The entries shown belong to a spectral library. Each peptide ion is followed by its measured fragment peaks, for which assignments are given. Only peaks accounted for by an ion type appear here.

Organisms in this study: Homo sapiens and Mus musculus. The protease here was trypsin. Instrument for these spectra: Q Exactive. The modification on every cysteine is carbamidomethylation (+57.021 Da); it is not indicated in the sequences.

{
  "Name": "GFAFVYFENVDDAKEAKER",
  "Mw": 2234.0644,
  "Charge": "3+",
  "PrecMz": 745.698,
  "msms": {"175.118": [16, "y1"],"177.102": [64, "a2"],"191.117": [14, "int. FA-28"],"205.096": [68, "b2"],"219.112": [21, "int. FA"],"219.148": [12, "int. FV-28"],"247.143": [10, "int. FV"],"276.133": [73, "b3"],"283.143": [14, "int. YF-28"],"304.162": [9, "y2"],"311.138": [12, "int. YF"],"395.206": [14, "a4"],"423.199": [17, "b4"],"503.292": [11, "y4"],"632.336": [14, "y5"],"637.820": [19, "y11^2+"],"693.333": [10, "y12-18^2+"],"702.339": [29, "y12^2+"],"760.431": [8, "y6"],"775.873": [56, "y13^2+"],"831.466": [18, "y7"],"848.898": [13, "y14-17^2+"],"857.406": [100, "y14^2+"],"906.940": [38, "y15^2+"],"907.439": [48, "y15^2+ M+1"],"946.490": [16, "y8"],"980.472": [17, "y16^2+"],"980.977": [24, "y16^2+ M+1"],"1015.988": [11, "y17^2+"],"1061.519": [36, "y9"],"1160.593": [12, "y10"],"1274.634": [20, "y11"],"1403.661": [12, "y12"]}
}
ID confidence: near certain